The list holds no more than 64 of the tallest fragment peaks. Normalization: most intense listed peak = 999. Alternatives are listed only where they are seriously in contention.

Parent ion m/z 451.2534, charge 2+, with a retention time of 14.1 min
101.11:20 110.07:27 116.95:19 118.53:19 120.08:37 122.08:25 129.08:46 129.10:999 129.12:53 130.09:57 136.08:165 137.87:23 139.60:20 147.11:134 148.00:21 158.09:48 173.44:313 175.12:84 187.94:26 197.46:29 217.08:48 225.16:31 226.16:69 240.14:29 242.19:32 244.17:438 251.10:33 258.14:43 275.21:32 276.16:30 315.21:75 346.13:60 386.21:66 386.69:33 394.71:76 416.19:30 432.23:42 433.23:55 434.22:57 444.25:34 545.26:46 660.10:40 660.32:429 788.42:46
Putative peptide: LKSEEAPK (prob. 0.99)
Molecular formula: C39H68N10O14
Monoisotopic mass: 900.4916 Da
Bonds covered: 6 of 7
Protein match: DHHA1 domain protein (HMPREF0397_1870, D5RF85)
Location: 10-17
Residues whose order the peaks leave open: S3-E4
Annotated peaks:
101.11 20 n/a
110.07 27 n/a
116.95 19 n/a
118.53 19 n/a
120.08 37 n/a
122.08 25 n/a
129.08 46 n/a
129.10 999 y_1-H2O
129.12 53 n/a
130.09 57 y_1-NH3
136.08 165 n/a
137.87 23 n/a
139.60 20 n/a
147.11 134 y_1
148.00 21 n/a
158.09 48 n/a
173.44 313 n/a
175.12 84 n/a
187.94 26 n/a
197.46 29 n/a
217.08 48 n/a
225.16 31 b_2-NH3
226.16 69 y_2-H2O
240.14 29 n/a
242.19 32 b_2
244.17 438 y_2
251.10 33 n/a
258.14 43 n/a
275.21 32 n/a
276.16 30 n/a
315.21 75 y_3
346.13 60 int(SEE)
386.21 66 n/a
386.69 33 n/a
394.71 76 y_7 2+
416.19 30 n/a
432.23 42 n/a
433.23 55 n/a
434.22 57 n/a
444.25 34 y_4
545.26 46 n/a
660.10 40 n/a
660.32 429 y_6
788.42 46 y_7

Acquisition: The sample analysed here came from Fusobacterium nucleatum subsp. nucleatum ATCC 23726. The sample: strain: ATCC 23726. Protease for the digest: trypsin. Fragmentation by HCD; spectra measured on Orbitrap Fusion.